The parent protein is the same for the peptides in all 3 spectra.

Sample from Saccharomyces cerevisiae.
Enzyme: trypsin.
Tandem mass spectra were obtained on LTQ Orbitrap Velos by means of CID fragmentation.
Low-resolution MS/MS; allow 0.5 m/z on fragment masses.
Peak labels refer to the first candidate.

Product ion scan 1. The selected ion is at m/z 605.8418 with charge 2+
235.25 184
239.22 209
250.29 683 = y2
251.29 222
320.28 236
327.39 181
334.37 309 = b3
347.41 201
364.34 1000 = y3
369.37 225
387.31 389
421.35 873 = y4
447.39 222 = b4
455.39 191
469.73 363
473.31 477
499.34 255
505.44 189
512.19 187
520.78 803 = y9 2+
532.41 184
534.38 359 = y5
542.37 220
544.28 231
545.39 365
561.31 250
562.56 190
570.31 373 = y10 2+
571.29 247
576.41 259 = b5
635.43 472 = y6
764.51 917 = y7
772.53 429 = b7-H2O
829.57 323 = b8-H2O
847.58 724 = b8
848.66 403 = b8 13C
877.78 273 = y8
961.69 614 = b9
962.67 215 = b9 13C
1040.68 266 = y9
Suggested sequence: AVYLETIGNPK(+6) (almost certain)

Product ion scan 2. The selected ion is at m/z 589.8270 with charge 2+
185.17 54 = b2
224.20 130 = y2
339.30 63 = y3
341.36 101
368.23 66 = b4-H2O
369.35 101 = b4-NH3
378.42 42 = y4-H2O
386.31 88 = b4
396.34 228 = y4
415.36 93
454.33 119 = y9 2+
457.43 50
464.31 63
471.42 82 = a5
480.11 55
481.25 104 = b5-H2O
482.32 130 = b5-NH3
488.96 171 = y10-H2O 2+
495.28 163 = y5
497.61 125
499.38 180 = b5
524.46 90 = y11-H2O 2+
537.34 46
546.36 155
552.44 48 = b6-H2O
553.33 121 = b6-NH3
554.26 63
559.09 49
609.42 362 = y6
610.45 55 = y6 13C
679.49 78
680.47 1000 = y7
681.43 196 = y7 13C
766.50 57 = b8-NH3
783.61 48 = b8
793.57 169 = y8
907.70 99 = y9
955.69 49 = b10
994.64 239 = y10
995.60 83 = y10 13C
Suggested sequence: LASNLANVGDAK(+6) (almost certain)

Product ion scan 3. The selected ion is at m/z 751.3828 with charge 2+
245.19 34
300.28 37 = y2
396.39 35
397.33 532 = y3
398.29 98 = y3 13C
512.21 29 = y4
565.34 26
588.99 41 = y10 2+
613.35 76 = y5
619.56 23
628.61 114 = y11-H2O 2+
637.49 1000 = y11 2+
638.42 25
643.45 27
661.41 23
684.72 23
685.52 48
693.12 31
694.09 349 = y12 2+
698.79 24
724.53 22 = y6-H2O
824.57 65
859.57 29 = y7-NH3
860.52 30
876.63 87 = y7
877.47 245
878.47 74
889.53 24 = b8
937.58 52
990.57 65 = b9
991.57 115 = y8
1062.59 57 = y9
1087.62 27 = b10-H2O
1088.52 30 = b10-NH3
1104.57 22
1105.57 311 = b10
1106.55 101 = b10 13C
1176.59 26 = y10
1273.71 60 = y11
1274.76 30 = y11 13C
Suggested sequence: DLPNADK(+6)ETDPFK(+6) (almost certain)

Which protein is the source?
Homocysteine/cysteine synthase (MET17, P06106).

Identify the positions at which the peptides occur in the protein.
AVYLETIGNPK (150-160), DLPNADKETDPFK (351-363), LASNLANVGDAK (375-386).

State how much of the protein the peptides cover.
They cover 8% of the protein, 36 of its 444 residues.